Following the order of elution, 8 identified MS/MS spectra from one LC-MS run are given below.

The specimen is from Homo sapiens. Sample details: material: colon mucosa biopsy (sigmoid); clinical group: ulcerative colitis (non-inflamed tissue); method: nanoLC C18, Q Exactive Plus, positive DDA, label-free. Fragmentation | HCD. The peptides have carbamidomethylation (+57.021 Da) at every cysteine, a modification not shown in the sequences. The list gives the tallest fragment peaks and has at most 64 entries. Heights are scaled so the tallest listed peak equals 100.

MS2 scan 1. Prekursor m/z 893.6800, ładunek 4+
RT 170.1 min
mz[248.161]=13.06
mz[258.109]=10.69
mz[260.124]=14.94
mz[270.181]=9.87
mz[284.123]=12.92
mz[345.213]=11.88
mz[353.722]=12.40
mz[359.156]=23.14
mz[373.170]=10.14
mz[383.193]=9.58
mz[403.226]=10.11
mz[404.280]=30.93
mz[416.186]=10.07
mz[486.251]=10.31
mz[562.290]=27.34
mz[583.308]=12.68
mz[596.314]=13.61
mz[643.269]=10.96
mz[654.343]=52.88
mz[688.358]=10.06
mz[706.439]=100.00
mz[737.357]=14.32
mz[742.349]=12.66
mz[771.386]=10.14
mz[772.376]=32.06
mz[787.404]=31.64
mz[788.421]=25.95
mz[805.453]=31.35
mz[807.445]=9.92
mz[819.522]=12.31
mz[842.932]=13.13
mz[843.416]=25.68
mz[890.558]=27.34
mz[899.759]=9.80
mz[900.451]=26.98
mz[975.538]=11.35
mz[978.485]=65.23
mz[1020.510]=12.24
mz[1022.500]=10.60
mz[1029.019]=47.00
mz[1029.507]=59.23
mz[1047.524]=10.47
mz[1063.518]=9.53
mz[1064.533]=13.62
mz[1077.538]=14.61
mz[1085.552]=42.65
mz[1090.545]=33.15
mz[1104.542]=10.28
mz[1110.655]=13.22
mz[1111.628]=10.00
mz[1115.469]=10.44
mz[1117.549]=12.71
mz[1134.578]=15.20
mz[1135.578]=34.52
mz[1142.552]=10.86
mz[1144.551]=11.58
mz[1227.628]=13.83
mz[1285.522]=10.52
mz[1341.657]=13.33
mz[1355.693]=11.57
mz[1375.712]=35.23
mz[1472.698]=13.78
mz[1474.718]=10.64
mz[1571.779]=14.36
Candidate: ASAEGPEGEGTESTVITGVDIVMNHHLQETSFTK, probability 99%
Peaks accounted for:
mz[248.161]=13.06 y2
mz[258.109]=10.69 int AEG
mz[260.124]=14.94 unassigned
mz[270.181]=9.87 unassigned
mz[284.123]=12.92 int EGP
mz[345.213]=11.88 unassigned
mz[353.722]=12.40 unassigned
mz[359.156]=23.14 b4
mz[373.170]=10.14 unassigned
mz[383.193]=9.58 unassigned
mz[403.226]=10.11 unassigned
mz[404.280]=30.93 unassigned
mz[416.186]=10.07 b5
mz[486.251]=10.31 unassigned
mz[562.290]=27.34 y14+++
mz[583.308]=12.68 y5
mz[596.314]=13.61 unassigned
mz[643.269]=10.96 unassigned
mz[654.343]=52.88 unassigned
mz[688.358]=10.06 unassigned
mz[706.439]=100.00 unassigned
mz[737.357]=14.32 unassigned
mz[742.349]=12.66 unassigned
mz[771.386]=10.14 unassigned
mz[772.376]=32.06 unassigned
mz[787.404]=31.64 unassigned
mz[788.421]=25.95 unassigned
mz[805.453]=31.35 unassigned
mz[807.445]=9.92 unassigned
mz[819.522]=12.31 unassigned
mz[842.932]=13.13 y14++
mz[843.416]=25.68 unassigned
mz[890.558]=27.34 unassigned
mz[899.759]=9.80 unassigned
mz[900.451]=26.98 y15++
mz[975.538]=11.35 unassigned
mz[978.485]=65.23 y17++
mz[1020.510]=12.24 y28+++
mz[1022.500]=10.60 unassigned
mz[1029.019]=47.00 y18++
mz[1029.507]=59.23 unassigned
mz[1047.524]=10.47 unassigned
mz[1063.518]=9.53 unassigned
mz[1064.533]=13.62 unassigned
mz[1077.538]=14.61 unassigned
mz[1085.552]=42.65 y19++
mz[1090.545]=33.15 y9
mz[1104.542]=10.28 unassigned
mz[1110.655]=13.22 unassigned
mz[1111.628]=10.00 unassigned
mz[1115.469]=10.44 b12
mz[1117.549]=12.71 unassigned
mz[1134.578]=15.20 unassigned
mz[1135.578]=34.52 unassigned
mz[1142.552]=10.86 b33+++
mz[1144.551]=11.58 unassigned
mz[1227.628]=13.83 y10
mz[1285.522]=10.52 b14-H2O
mz[1341.657]=13.33 y11
mz[1355.693]=11.57 unassigned
mz[1375.712]=35.23 unassigned
mz[1472.698]=13.78 y12
mz[1474.718]=10.64 unassigned
mz[1571.779]=14.36 y13

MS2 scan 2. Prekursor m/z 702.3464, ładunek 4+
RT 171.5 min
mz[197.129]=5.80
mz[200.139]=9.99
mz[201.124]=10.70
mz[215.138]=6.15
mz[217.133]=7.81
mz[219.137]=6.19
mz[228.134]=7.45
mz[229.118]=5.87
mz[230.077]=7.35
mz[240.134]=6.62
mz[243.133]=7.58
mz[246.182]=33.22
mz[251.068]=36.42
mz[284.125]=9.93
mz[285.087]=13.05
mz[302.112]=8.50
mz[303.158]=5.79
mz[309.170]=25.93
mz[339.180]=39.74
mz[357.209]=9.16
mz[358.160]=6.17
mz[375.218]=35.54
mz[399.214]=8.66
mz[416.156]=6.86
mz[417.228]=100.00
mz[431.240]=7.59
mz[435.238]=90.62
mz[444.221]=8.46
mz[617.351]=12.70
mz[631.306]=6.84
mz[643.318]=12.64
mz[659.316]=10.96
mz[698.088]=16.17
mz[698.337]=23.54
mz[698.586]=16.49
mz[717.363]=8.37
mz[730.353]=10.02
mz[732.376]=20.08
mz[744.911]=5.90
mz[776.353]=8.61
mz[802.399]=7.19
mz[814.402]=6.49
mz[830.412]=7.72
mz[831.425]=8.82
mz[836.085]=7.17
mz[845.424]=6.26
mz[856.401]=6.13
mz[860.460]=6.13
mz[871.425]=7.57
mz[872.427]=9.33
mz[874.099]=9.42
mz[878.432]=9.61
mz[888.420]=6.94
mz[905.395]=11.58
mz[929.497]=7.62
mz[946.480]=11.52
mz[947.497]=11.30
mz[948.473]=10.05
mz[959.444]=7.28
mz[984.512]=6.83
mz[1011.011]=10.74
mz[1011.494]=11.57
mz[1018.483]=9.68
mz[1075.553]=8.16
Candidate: WDNLEKETEGLRQEMSKDLEEVK, probability 99%
Peaks accounted for:
mz[197.129]=5.80 unassigned
mz[200.139]=9.99 unassigned
mz[201.124]=10.70 unassigned
mz[215.138]=6.15 unassigned
mz[217.133]=7.81 unassigned
mz[219.137]=6.19 unassigned
mz[228.134]=7.45 unassigned
mz[229.118]=5.87 unassigned
mz[230.077]=7.35 unassigned
mz[240.134]=6.62 unassigned
mz[243.133]=7.58 unassigned
mz[246.182]=33.22 y2
mz[251.068]=36.42 unassigned
mz[284.125]=9.93 unassigned
mz[285.087]=13.05 unassigned
mz[302.112]=8.50 b2
mz[303.158]=5.79 unassigned
mz[309.170]=25.93 unassigned
mz[339.180]=39.74 unassigned
mz[357.209]=9.16 y3-H2O
mz[358.160]=6.17 int DLE
mz[375.218]=35.54 y3
mz[399.214]=8.66 unassigned
mz[416.156]=6.86 b3
mz[417.228]=100.00 unassigned
mz[431.240]=7.59 unassigned
mz[435.238]=90.62 unassigned
mz[444.221]=8.46 unassigned
mz[617.351]=12.70 y5
mz[631.306]=6.84 unassigned
mz[643.318]=12.64 unassigned
mz[659.316]=10.96 y11-H2O++
mz[698.088]=16.17 precursor-NH3++++
mz[698.337]=23.54 precursor-NH3++++ isotope
mz[698.586]=16.49 precursor-NH3++++ 2nd isotope
mz[717.363]=8.37 unassigned
mz[730.353]=10.02 unassigned
mz[732.376]=20.08 y6
mz[744.911]=5.90 unassigned
mz[776.353]=8.61 unassigned
mz[802.399]=7.19 unassigned
mz[814.402]=6.49 unassigned
mz[830.412]=7.72 unassigned
mz[831.425]=8.82 y14++
mz[836.085]=7.17 unassigned
mz[845.424]=6.26 unassigned
mz[856.401]=6.13 b14-NH3++
mz[860.460]=6.13 y7
mz[871.425]=7.57 unassigned
mz[872.427]=9.33 unassigned
mz[874.099]=9.42 y22+++
mz[878.432]=9.61 unassigned
mz[888.420]=6.94 unassigned
mz[905.395]=11.58 unassigned
mz[929.497]=7.62 y8-H2O
mz[946.480]=11.52 y16++
mz[947.497]=11.30 y8
mz[948.473]=10.05 unassigned
mz[959.444]=7.28 unassigned
mz[984.512]=6.83 unassigned
mz[1011.011]=10.74 y17++
mz[1011.494]=11.57 unassigned
mz[1018.483]=9.68 unassigned
mz[1075.553]=8.16 unassigned

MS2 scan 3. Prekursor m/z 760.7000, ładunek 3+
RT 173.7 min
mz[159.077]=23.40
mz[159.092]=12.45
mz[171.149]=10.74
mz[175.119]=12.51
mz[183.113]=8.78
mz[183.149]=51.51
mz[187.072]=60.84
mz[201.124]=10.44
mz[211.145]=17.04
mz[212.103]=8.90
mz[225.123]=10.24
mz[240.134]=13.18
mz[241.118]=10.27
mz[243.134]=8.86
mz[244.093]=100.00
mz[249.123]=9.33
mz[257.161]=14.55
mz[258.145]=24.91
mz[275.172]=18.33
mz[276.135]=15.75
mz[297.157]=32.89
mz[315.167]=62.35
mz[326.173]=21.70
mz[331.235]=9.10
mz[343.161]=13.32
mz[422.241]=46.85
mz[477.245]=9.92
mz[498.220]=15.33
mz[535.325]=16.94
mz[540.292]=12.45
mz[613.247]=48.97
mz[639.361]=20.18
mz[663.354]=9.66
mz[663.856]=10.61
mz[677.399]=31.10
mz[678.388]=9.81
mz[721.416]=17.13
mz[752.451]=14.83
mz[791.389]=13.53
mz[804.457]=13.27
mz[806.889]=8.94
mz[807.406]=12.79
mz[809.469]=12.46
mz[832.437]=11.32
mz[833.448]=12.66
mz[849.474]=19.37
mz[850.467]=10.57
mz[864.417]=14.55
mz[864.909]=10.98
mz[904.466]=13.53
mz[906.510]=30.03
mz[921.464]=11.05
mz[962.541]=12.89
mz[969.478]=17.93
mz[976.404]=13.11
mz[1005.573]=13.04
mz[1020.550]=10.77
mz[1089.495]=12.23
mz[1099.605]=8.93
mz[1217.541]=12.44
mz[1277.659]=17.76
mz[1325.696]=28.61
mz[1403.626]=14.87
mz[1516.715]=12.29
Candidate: GEGVPLDGDDPEHIQWIFQK, probability 90%
Peaks accounted for:
mz[159.077]=23.40 a2
mz[159.092]=12.45 imm. W
mz[171.149]=10.74 unassigned
mz[175.119]=12.51 unassigned
mz[183.113]=8.78 unassigned
mz[183.149]=51.51 unassigned
mz[187.072]=60.84 b2
mz[201.124]=10.44 unassigned
mz[211.145]=17.04 unassigned
mz[212.103]=8.90 unassigned
mz[225.123]=10.24 unassigned
mz[240.134]=13.18 unassigned
mz[241.118]=10.27 unassigned
mz[243.134]=8.86 unassigned
mz[244.093]=100.00 b3
mz[249.123]=9.33 unassigned
mz[257.161]=14.55 y2-H2O
mz[258.145]=24.91 y2-NH3
mz[275.172]=18.33 y2
mz[276.135]=15.75 unassigned
mz[297.157]=32.89 unassigned
mz[315.167]=62.35 a4
mz[326.173]=21.70 int PLD
mz[331.235]=9.10 unassigned
mz[343.161]=13.32 b4
mz[422.241]=46.85 y3
mz[477.245]=9.92 int PEHI
mz[498.220]=15.33 int PLDGD
mz[535.325]=16.94 y4
mz[540.292]=12.45 unassigned
mz[613.247]=48.97 int PLDGDD
mz[639.361]=20.18 unassigned
mz[663.354]=9.66 y10++
mz[663.856]=10.61 y10++ isotope
mz[677.399]=31.10 unassigned
mz[678.388]=9.81 unassigned
mz[721.416]=17.13 unassigned
mz[752.451]=14.83 unassigned
mz[791.389]=13.53 int PEHIQW
mz[804.457]=13.27 unassigned
mz[806.889]=8.94 y13++
mz[807.406]=12.79 unassigned
mz[809.469]=12.46 unassigned
mz[832.437]=11.32 y6-NH3
mz[833.448]=12.66 unassigned
mz[849.474]=19.37 unassigned
mz[850.467]=10.57 unassigned
mz[864.417]=14.55 unassigned
mz[864.909]=10.98 unassigned
mz[904.466]=13.53 unassigned
mz[906.510]=30.03 unassigned
mz[921.464]=11.05 unassigned
mz[962.541]=12.89 y7
mz[969.478]=17.93 y16++
mz[976.404]=13.11 unassigned
mz[1005.573]=13.04 unassigned
mz[1020.550]=10.77 unassigned
mz[1089.495]=12.23 unassigned
mz[1099.605]=8.93 y8
mz[1217.541]=12.44 unassigned
mz[1277.659]=17.76 unassigned
mz[1325.696]=28.61 y10
mz[1403.626]=14.87 unassigned
mz[1516.715]=12.29 unassigned

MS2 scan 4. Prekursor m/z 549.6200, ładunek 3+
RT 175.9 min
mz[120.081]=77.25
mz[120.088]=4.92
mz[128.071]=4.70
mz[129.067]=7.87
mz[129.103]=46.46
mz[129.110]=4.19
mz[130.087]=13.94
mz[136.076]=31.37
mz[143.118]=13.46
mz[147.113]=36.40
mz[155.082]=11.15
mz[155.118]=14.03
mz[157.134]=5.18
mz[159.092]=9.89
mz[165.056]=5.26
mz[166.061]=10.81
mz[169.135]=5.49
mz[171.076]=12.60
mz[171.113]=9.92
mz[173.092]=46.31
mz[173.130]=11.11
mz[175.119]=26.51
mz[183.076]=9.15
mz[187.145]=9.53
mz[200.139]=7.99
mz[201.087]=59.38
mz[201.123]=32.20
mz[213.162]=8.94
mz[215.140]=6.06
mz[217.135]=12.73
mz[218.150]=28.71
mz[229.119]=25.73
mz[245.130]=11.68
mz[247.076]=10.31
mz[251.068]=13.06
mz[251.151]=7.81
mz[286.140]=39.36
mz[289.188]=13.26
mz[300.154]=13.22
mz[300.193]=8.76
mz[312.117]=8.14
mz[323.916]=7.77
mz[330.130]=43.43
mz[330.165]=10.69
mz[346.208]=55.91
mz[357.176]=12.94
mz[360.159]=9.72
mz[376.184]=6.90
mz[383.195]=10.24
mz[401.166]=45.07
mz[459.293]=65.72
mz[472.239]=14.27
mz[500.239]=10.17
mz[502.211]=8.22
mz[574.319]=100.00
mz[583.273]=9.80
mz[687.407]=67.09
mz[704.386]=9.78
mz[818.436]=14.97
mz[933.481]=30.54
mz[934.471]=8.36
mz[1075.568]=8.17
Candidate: AEEAVTLDMLDLGAAK, probability 90%
Peaks accounted for:
mz[120.081]=77.25 unassigned
mz[120.088]=4.92 unassigned
mz[128.071]=4.70 unassigned
mz[129.067]=7.87 int GA
mz[129.103]=46.46 y1-H2O
mz[129.110]=4.19 unassigned
mz[130.087]=13.94 y1-NH3
mz[136.076]=31.37 unassigned
mz[143.118]=13.46 int AV-CO
mz[147.113]=36.40 y1
mz[155.082]=11.15 unassigned
mz[155.118]=14.03 unassigned
mz[157.134]=5.18 unassigned
mz[159.092]=9.89 unassigned
mz[165.056]=5.26 unassigned
mz[166.061]=10.81 unassigned
mz[169.135]=5.49 unassigned
mz[171.076]=12.60 unassigned
mz[171.113]=9.92 int AV
mz[173.092]=46.31 a2
mz[173.130]=11.11 unassigned
mz[175.119]=26.51 unassigned
mz[183.076]=9.15 b2-H2O
mz[187.145]=9.53 int TL-CO
mz[200.139]=7.99 y2-H2O
mz[201.087]=59.38 b2
mz[201.123]=32.20 y2-NH3
mz[213.162]=8.94 unassigned
mz[215.140]=6.06 int TL
mz[217.135]=12.73 unassigned
mz[218.150]=28.71 y2
mz[229.119]=25.73 int LD
mz[245.130]=11.68 int ML
mz[247.076]=10.31 int DM
mz[251.068]=13.06 unassigned
mz[251.151]=7.81 unassigned
mz[286.140]=39.36 int DLG
mz[289.188]=13.26 y3
mz[300.154]=13.22 int EAV
mz[300.193]=8.76 unassigned
mz[312.117]=8.14 b3-H2O
mz[323.916]=7.77 unassigned
mz[330.130]=43.43 b3
mz[330.165]=10.69 int TLD
mz[346.208]=55.91 y4
mz[357.176]=12.94 int DLGA
mz[360.159]=9.72 int LDM
mz[376.184]=6.90 unassigned
mz[383.195]=10.24 unassigned
mz[401.166]=45.07 b4
mz[459.293]=65.72 y5
mz[472.239]=14.27 a5
mz[500.239]=10.17 b5
mz[502.211]=8.22 unassigned
mz[574.319]=100.00 y6
mz[583.273]=9.80 b6-H2O
mz[687.407]=67.09 y7
mz[704.386]=9.78 unassigned
mz[818.436]=14.97 y8
mz[933.481]=30.54 y9
mz[934.471]=8.36 unassigned
mz[1075.568]=8.17 unassigned

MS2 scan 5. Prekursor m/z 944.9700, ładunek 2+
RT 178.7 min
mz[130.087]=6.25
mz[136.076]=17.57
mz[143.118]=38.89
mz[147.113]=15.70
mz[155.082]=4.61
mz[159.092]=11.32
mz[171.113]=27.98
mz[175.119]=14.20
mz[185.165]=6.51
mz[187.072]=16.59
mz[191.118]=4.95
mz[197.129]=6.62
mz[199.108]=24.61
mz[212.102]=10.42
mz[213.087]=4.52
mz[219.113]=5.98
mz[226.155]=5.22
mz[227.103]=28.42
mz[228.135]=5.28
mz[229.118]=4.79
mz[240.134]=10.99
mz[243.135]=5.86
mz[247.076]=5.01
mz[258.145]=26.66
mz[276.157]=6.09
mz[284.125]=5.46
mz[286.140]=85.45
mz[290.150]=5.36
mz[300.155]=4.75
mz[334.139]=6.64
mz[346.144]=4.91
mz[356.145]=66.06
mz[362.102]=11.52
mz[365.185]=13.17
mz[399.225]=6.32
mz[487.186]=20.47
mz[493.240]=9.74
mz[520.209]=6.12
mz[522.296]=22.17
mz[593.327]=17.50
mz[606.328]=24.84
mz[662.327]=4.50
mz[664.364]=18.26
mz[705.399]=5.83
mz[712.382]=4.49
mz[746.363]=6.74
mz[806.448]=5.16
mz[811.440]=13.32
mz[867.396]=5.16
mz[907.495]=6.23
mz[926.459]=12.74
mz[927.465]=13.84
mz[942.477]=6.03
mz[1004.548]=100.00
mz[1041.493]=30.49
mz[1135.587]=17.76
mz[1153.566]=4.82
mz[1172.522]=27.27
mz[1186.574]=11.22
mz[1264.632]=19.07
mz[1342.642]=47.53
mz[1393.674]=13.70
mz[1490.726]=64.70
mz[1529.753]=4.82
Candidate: ADVLPEEMPTTVLQSMK, probability 90%
Peaks accounted for:
mz[130.087]=6.25 y1-NH3
mz[136.076]=17.57 unassigned
mz[143.118]=38.89 unassigned
mz[147.113]=15.70 y1
mz[155.082]=4.61 unassigned
mz[159.092]=11.32 unassigned
mz[171.113]=27.98 int PT-CO
mz[175.119]=14.20 unassigned
mz[185.165]=6.51 unassigned
mz[187.072]=16.59 b2
mz[191.118]=4.95 unassigned
mz[197.129]=6.62 unassigned
mz[199.108]=24.61 int PT
mz[212.102]=10.42 unassigned
mz[213.087]=4.52 unassigned
mz[219.113]=5.98 unassigned
mz[226.155]=5.22 unassigned
mz[227.103]=28.42 int PE
mz[228.135]=5.28 unassigned
mz[229.118]=4.79 unassigned
mz[240.134]=10.99 unassigned
mz[243.135]=5.86 unassigned
mz[247.076]=5.01 unassigned
mz[258.145]=26.66 a3
mz[276.157]=6.09 unassigned
mz[284.125]=5.46 unassigned
mz[286.140]=85.45 b3
mz[290.150]=5.36 unassigned
mz[300.155]=4.75 int PTT
mz[334.139]=6.64 unassigned
mz[346.144]=4.91 unassigned
mz[356.145]=66.06 int PEE
mz[362.102]=11.52 unassigned
mz[365.185]=13.17 y3
mz[399.225]=6.32 b4
mz[487.186]=20.47 int PEEM
mz[493.240]=9.74 y4
mz[520.209]=6.12 unassigned
mz[522.296]=22.17 unassigned
mz[593.327]=17.50 unassigned
mz[606.328]=24.84 y5
mz[662.327]=4.50 unassigned
mz[664.364]=18.26 unassigned
mz[705.399]=5.83 y6
mz[712.382]=4.49 unassigned
mz[746.363]=6.74 unassigned
mz[806.448]=5.16 y7
mz[811.440]=13.32 unassigned
mz[867.396]=5.16 b8-H2O
mz[907.495]=6.23 y8
mz[926.459]=12.74 unassigned
mz[927.465]=13.84 unassigned
mz[942.477]=6.03 unassigned
mz[1004.548]=100.00 y9
mz[1041.493]=30.49 unassigned
mz[1135.587]=17.76 y10
mz[1153.566]=4.82 unassigned
mz[1172.522]=27.27 unassigned
mz[1186.574]=11.22 unassigned
mz[1264.632]=19.07 y11
mz[1342.642]=47.53 unassigned
mz[1393.674]=13.70 y12
mz[1490.726]=64.70 y13
mz[1529.753]=4.82 unassigned

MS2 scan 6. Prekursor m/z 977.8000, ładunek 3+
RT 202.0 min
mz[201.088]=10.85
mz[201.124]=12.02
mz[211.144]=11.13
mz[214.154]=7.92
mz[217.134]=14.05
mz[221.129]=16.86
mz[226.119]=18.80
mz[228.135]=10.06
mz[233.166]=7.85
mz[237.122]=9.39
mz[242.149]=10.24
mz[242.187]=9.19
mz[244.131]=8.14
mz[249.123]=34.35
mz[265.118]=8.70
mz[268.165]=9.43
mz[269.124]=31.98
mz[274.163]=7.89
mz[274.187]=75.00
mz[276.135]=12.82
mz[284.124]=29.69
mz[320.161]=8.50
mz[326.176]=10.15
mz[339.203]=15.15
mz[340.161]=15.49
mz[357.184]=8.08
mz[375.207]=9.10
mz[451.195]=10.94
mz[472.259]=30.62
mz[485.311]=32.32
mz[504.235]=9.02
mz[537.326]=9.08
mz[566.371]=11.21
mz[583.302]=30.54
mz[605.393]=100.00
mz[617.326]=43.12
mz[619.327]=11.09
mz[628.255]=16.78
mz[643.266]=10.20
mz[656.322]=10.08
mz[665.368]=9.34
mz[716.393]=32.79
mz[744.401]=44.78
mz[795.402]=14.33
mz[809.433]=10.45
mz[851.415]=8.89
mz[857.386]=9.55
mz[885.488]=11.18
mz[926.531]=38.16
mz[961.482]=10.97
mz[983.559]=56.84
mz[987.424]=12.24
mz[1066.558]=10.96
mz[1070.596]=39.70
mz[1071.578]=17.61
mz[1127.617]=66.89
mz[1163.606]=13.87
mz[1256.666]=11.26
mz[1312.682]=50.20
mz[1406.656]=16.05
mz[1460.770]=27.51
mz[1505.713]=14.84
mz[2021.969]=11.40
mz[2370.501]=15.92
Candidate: [+43.0058]-LGCGWAMSAPGNARFGQGSGPIVLDDVR, probability 90%
Peaks accounted for:
mz[201.088]=10.85 unassigned
mz[201.124]=12.02 unassigned
mz[211.144]=11.13 unassigned
mz[214.154]=7.92 unassigned
mz[217.134]=14.05 unassigned
mz[221.129]=16.86 unassigned
mz[226.119]=18.80 int APG
mz[228.135]=10.06 unassigned
mz[233.166]=7.85 unassigned
mz[237.122]=9.39 unassigned
mz[242.149]=10.24 unassigned
mz[242.187]=9.19 unassigned
mz[244.131]=8.14 unassigned
mz[249.123]=34.35 unassigned
mz[265.118]=8.70 unassigned
mz[268.165]=9.43 int GPI
mz[269.124]=31.98 int PGN
mz[274.163]=7.89 unassigned
mz[274.187]=75.00 y2
mz[276.135]=12.82 unassigned
mz[284.124]=29.69 unassigned
mz[320.161]=8.50 unassigned
mz[326.176]=10.15 unassigned
mz[339.203]=15.15 unassigned
mz[340.161]=15.49 int APGN
mz[357.184]=8.08 unassigned
mz[375.207]=9.10 unassigned
mz[451.195]=10.94 unassigned
mz[472.259]=30.62 unassigned
mz[485.311]=32.32 unassigned
mz[504.235]=9.02 y4
mz[537.326]=9.08 unassigned
mz[566.371]=11.21 unassigned
mz[583.302]=30.54 unassigned
mz[605.393]=100.00 unassigned
mz[617.326]=43.12 y5
mz[619.327]=11.09 y12-H2O++
mz[628.255]=16.78 unassigned
mz[643.266]=10.20 unassigned
mz[656.322]=10.08 unassigned
mz[665.368]=9.34 unassigned
mz[716.393]=32.79 y6
mz[744.401]=44.78 unassigned
mz[795.402]=14.33 unassigned
mz[809.433]=10.45 unassigned
mz[851.415]=8.89 unassigned
mz[857.386]=9.55 unassigned
mz[885.488]=11.18 unassigned
mz[926.531]=38.16 y8
mz[961.482]=10.97 unassigned
mz[983.559]=56.84 y9
mz[987.424]=12.24 unassigned
mz[1066.558]=10.96 unassigned
mz[1070.596]=39.70 y10
mz[1071.578]=17.61 unassigned
mz[1127.617]=66.89 y11
mz[1163.606]=13.87 unassigned
mz[1256.666]=11.26 unassigned
mz[1312.682]=50.20 y13
mz[1406.656]=16.05 unassigned
mz[1460.770]=27.51 unassigned
mz[1505.713]=14.84 unassigned
mz[2021.969]=11.40 unassigned
mz[2370.501]=15.92 unassigned

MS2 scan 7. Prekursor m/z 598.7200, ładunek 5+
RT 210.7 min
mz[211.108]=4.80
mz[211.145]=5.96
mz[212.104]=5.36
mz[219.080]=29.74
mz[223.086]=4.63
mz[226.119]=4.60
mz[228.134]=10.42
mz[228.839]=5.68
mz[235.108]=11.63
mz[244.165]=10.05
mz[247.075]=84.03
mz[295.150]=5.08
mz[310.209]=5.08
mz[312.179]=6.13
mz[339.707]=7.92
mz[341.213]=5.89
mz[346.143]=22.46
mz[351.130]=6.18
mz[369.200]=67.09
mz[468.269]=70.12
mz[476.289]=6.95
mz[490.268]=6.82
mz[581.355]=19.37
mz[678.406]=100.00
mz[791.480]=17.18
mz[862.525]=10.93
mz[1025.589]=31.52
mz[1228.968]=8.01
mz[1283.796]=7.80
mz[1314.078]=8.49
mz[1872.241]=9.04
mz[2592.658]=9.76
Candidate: MDVQGSTQDSAIKDFVLKYALPLVGHR isolated at M+1, probability 90%
Peaks accounted for:
mz[211.108]=4.80 unassigned
mz[211.145]=5.96 int LP
mz[212.104]=5.36 unassigned
mz[219.080]=29.74 a2
mz[223.086]=4.63 unassigned
mz[226.119]=4.60 unassigned
mz[228.134]=10.42 int VQ
mz[228.839]=5.68 unassigned
mz[235.108]=11.63 int YA
mz[244.165]=10.05 unassigned
mz[247.075]=84.03 b2
mz[295.150]=5.08 y2-NH3
mz[310.209]=5.08 unassigned
mz[312.179]=6.13 y2
mz[339.707]=7.92 y6++
mz[341.213]=5.89 unassigned
mz[346.143]=22.46 b3
mz[351.130]=6.18 unassigned
mz[369.200]=67.09 y3
mz[468.269]=70.12 y4
mz[476.289]=6.95 int LKYA
mz[490.268]=6.82 int KDFV
mz[581.355]=19.37 y5
mz[678.406]=100.00 y6
mz[791.480]=17.18 unassigned
mz[862.525]=10.93 y8
mz[1025.589]=31.52 y9
mz[1228.968]=8.01 unassigned
mz[1283.796]=7.80 unassigned
mz[1314.078]=8.49 unassigned
mz[1872.241]=9.04 unassigned
mz[2592.658]=9.76 unassigned

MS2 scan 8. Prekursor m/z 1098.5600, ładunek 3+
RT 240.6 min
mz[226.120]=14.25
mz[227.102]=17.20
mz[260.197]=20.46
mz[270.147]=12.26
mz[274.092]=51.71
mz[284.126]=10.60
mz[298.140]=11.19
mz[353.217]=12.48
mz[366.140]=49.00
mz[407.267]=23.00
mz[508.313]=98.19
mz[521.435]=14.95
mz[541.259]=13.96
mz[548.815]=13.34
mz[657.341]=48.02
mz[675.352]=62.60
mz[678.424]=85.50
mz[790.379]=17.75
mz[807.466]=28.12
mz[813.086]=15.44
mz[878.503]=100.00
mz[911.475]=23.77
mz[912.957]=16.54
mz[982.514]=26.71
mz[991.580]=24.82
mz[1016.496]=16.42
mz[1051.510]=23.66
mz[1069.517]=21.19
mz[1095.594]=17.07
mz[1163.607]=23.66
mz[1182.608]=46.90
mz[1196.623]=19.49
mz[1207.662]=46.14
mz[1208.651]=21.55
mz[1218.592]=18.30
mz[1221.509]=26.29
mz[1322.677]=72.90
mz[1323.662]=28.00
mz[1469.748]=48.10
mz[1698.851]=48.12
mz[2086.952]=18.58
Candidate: AAEPEADKGTVLALTENNFDDTIAEGITFIK, probability 90%
Peaks accounted for:
mz[226.120]=14.25 unassigned
mz[227.102]=17.20 int EP
mz[260.197]=20.46 y2
mz[270.147]=12.26 unassigned
mz[274.092]=51.71 unassigned
mz[284.126]=10.60 unassigned
mz[298.140]=11.19 int AEP
mz[353.217]=12.48 unassigned
mz[366.140]=49.00 unassigned
mz[407.267]=23.00 y3
mz[508.313]=98.19 y4
mz[521.435]=14.95 unassigned
mz[541.259]=13.96 int PEADK
mz[548.815]=13.34 unassigned
mz[657.341]=48.02 unassigned
mz[675.352]=62.60 b14-NH3++
mz[678.424]=85.50 y6
mz[790.379]=17.75 unassigned
mz[807.466]=28.12 y7
mz[813.086]=15.44 unassigned
mz[878.503]=100.00 y8
mz[911.475]=23.77 unassigned
mz[912.957]=16.54 b18++
mz[982.514]=26.71 unassigned
mz[991.580]=24.82 y9
mz[1016.496]=16.42 unassigned
mz[1051.510]=23.66 b11-H2O
mz[1069.517]=21.19 b11
mz[1095.594]=17.07 unassigned
mz[1163.607]=23.66 unassigned
mz[1182.608]=46.90 b12
mz[1196.623]=19.49 unassigned
mz[1207.662]=46.14 y11
mz[1208.651]=21.55 unassigned
mz[1218.592]=18.30 unassigned
mz[1221.509]=26.29 unassigned
mz[1322.677]=72.90 y12
mz[1323.662]=28.00 unassigned
mz[1469.748]=48.10 y13
mz[1698.851]=48.12 unassigned
mz[2086.952]=18.58 b20